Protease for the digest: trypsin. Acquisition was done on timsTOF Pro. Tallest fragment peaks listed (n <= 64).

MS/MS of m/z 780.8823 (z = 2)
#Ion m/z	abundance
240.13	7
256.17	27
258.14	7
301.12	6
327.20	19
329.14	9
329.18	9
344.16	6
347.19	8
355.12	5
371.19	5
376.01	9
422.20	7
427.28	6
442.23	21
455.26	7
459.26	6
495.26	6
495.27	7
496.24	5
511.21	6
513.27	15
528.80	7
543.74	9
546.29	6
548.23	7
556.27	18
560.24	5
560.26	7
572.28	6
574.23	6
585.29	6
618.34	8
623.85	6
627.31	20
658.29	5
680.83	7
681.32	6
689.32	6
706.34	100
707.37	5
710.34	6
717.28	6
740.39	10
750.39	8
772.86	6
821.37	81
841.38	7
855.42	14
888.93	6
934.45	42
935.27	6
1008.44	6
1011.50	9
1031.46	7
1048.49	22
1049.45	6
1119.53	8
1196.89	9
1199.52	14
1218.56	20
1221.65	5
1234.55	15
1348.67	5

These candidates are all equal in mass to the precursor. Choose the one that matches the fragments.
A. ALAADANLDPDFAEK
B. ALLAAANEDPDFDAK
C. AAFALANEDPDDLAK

A, which is ALAADANLDPDFAEK.

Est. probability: 99%
Identified fragments:
347.19: y3
706.34: y6
821.37: y7
934.45: y8
1048.49: y9
1119.53: y10
1234.55: y11
256.17: b3
327.20: b4
442.23: b5
513.27: b6
627.31: b7
740.39: b8
855.42: b9
258.14: y2-H2O
689.32: y6-NH3
1031.46: y9-NH3
495.26: b6-H2O
301.12: int DAN
329.14: int AADA
371.19: int LAAD